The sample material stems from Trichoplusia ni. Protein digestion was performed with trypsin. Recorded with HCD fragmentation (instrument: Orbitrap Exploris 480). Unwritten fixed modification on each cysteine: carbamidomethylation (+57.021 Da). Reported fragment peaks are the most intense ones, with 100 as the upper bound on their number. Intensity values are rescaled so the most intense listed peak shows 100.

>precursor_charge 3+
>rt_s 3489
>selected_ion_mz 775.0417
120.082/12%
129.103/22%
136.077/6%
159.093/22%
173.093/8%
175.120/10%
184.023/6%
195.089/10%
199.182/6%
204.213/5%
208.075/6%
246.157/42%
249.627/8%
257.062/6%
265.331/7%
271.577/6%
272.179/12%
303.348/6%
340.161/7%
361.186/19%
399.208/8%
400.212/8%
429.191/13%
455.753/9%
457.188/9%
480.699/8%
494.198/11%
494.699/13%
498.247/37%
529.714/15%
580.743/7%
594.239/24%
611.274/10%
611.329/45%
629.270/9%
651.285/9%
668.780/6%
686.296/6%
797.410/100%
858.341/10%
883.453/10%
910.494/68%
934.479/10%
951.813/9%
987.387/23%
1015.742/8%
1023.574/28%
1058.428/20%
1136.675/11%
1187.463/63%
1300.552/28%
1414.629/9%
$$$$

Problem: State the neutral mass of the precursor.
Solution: From (m/z − 1.00728) × 3 we get 2322.103 Da.

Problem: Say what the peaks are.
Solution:
y1	175.120
y2	246.157
y3	361.186
y4	498.247
y4++	249.627
y5	611.329
y6	797.410
y6++	399.208
y7	910.494
y7++	455.753
y8	1023.574
y9	1136.675
y16++	883.453
b4	457.188
b6	629.270
b7	686.296
b9	858.341
b10	987.387
b10++	494.198
b11	1058.428
b11++	529.714
b12	1187.463
b12++	594.239
b13	1300.552
a4	429.191
TA internal	173.093
GH internal	195.089
imm(F)	120.082
imm(W)	159.093
b10++ 13C	494.699

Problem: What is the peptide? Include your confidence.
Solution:
  DFGHTAGGDEAELLLWLHDAR [99%]

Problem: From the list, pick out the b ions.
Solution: b4, b6, b7, b9, b10, b11, b12 and b13.

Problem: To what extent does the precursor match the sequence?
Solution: Since the calculated m/z is 775.0416, the error works out to +0.2 ppm.

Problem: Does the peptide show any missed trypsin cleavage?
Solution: Missed cleavages: none.

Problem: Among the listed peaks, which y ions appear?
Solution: y1, y2, y3, y4, y5, y6, y7, y8, y9 and y16.